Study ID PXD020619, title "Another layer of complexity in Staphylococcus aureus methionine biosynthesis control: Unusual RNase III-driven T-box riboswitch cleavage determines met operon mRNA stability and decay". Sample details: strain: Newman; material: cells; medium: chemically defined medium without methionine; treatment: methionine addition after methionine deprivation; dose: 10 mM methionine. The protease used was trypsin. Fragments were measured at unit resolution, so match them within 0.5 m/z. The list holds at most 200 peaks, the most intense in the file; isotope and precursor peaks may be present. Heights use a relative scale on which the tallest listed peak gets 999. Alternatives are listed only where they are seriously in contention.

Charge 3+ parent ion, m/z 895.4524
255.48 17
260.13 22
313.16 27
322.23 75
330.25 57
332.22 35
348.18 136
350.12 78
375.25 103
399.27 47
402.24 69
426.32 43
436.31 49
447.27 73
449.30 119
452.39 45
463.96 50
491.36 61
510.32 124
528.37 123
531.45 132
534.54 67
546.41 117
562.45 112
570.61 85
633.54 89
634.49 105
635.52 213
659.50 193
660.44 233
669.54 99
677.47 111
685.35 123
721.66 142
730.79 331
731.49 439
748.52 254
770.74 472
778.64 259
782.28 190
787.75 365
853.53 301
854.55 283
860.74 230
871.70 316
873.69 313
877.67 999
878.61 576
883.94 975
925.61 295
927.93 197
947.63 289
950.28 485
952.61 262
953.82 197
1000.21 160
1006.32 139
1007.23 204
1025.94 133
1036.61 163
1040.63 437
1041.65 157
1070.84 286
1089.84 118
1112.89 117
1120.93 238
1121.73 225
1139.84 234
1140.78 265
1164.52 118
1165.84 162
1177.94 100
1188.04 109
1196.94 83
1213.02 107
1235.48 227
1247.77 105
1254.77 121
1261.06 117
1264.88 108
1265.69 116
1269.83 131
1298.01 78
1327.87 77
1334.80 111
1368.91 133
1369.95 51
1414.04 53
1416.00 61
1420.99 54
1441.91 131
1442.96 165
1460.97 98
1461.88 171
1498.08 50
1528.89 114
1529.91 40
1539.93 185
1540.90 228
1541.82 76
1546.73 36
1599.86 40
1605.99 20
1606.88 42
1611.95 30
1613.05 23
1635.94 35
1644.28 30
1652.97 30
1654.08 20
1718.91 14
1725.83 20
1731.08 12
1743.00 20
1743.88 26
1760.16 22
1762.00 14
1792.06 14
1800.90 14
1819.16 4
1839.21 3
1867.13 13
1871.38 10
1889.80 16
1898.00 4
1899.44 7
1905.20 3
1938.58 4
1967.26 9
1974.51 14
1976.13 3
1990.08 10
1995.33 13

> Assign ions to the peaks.
ion	m/z
y6	778.64
y7	925.61
y8	1040.63
y9	1139.84
y9²⁺	570.61
y10	1254.77
y11	1368.91
y11²⁺	685.35
y12	1498.08
y13	1611.95
y16²⁺	950.28
y18²⁺	1070.84
y20²⁺	1177.94
y21²⁺	1235.48
b3-H2O	313.16
b4-H2O	426.32
b16-H2O²⁺	871.70
b21-H2O²⁺	1196.94
b5-NH3 or b10-H2O²⁺	528.37
b22²⁺ or y22-H2O²⁺	1269.83
y8 isotope	1041.65
y11 isotope	1369.95
y13 isotope	1613.05

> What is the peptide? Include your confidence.
  QSDITKIESANENDVDFYNLLKK (99%)

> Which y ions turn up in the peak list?
y6, y7, y8, y9, y10, y11, y12, y13, y16, y18, y20 and y21.

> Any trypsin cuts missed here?
Missed sites: 2, after K6 and K22.